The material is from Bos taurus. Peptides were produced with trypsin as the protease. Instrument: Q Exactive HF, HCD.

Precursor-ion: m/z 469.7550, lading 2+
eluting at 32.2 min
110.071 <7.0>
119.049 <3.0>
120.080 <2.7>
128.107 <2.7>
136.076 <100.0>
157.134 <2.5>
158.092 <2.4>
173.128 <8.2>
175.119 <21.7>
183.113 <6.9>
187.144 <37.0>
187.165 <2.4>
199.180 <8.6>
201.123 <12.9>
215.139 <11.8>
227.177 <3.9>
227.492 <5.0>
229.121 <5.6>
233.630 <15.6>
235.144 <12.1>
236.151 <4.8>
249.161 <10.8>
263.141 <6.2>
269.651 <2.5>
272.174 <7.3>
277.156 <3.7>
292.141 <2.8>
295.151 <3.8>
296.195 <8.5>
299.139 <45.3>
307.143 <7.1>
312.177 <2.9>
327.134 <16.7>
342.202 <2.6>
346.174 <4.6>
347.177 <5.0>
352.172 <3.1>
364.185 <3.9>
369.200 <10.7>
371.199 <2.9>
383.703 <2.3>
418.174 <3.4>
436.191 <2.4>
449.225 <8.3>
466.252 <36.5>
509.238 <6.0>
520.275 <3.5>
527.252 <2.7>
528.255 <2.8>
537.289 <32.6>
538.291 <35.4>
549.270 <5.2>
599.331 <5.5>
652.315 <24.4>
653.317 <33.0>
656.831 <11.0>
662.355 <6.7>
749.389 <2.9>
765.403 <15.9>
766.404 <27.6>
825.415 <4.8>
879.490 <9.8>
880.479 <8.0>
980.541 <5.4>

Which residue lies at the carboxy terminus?
Lysine (K).

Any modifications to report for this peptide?
Yes, record carbamidomethylation on C6.

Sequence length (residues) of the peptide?
The peptide has 7 residues.

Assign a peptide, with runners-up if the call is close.
IYLLEC[Carbamidomethyl]K
Reliability: almost certain

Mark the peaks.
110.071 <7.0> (?)
119.049 <3.0> (?)
120.080 <2.7> (?)
128.107 <2.7> (?)
136.076 <100.0> (Imm-Y)
157.134 <2.5> (?)
158.092 <2.4> (?)
173.128 <8.2> (?)
175.119 <21.7> (?)
183.113 <6.9> (?)
187.144 <37.0> (?)
187.165 <2.4> (?)
199.180 <8.6> (?)
201.123 <12.9> (?)
215.139 <11.8> (?)
227.177 <3.9> (?)
227.492 <5.0> (?)
229.121 <5.6> (?)
233.630 <15.6> (?)
235.144 <12.1> (?)
236.151 <4.8> (?)
249.161 <10.8> (a2)
263.141 <6.2> (?)
269.651 <2.5> (?)
272.174 <7.3> (?)
277.156 <3.7> (b2)
292.141 <2.8> (?)
295.151 <3.8> (?)
296.195 <8.5> (?)
299.139 <45.3> (?)
307.143 <7.1> (y2)
312.177 <2.9> (?)
327.134 <16.7> (?)
342.202 <2.6> (?)
346.174 <4.6> (?)
347.177 <5.0> (?)
352.172 <3.1> (?)
364.185 <3.9> (?)
369.200 <10.7> (?)
371.199 <2.9> (?)
383.703 <2.3> (?)
418.174 <3.4> (y3-H2O)
436.191 <2.4> (y3)
449.225 <8.3> (?)
466.252 <36.5> (?)
509.238 <6.0> (?)
520.275 <3.5> (?)
527.252 <2.7> (?)
528.255 <2.8> (?)
537.289 <32.6> (?)
538.291 <35.4> (?)
549.270 <5.2> (y4)
599.331 <5.5> (?)
652.315 <24.4> (?)
653.317 <33.0> (?)
656.831 <11.0> (?)
662.355 <6.7> (y5)
749.389 <2.9> (?)
765.403 <15.9> (?)
766.404 <27.6> (?)
825.415 <4.8> (y6)
879.490 <9.8> (?)
880.479 <8.0> (?)
980.541 <5.4> (?)
Another precursor seems to contribute: YYVTIIDAPGHR (3+), giving y1 175.12, y2 312.18, b2 327.13, y3 369.20, y4 466.25, b4 527.25, y5 537.29, y6 652.32, y7 765.40